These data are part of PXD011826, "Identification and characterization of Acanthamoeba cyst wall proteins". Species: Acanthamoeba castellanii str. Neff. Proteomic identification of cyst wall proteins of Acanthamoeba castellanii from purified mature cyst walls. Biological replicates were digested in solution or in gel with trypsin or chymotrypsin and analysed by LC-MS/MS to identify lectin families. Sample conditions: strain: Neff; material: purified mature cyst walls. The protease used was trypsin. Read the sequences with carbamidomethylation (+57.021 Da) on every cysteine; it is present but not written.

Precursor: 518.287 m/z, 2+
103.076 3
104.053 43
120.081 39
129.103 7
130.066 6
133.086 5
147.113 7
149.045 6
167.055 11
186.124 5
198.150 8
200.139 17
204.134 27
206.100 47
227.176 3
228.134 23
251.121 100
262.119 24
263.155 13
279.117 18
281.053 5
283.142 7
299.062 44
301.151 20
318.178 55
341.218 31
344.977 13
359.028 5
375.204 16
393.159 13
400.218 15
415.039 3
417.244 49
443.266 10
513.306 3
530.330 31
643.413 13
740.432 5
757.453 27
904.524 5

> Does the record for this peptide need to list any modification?
No reportable modification.

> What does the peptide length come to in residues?
The peptide is 9 residues long.

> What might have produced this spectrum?
MFNLIVNGK
Chance of being right: 0.99
Alternative assignments: none close

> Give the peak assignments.
147.113 y1; 204.134 y2; 318.178 y3; 417.244 y4; 530.330 y5; 643.413 y6; 757.453 y7; 904.524 y8; 279.117 b2; 393.159 b3; 129.103 y1-H2O; 186.124 y2-H2O; 301.151 y3-NH3; 400.218 y4-NH3; 513.306 y5-NH3; 740.432 y7-NH3; 251.121 a2; 200.139 int NL-CO; 227.176 int LI; 228.134 int NL; 262.119 int FN; 341.218 int NLI; 375.204 int FNL; 104.053 immonium M; 120.081 immonium F

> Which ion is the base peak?
The signal at m/z 251.121 is annotated a2: the first 2 residues (MF), charge 1+, minus CO.

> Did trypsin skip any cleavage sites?
No.

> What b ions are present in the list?
b2 and b3.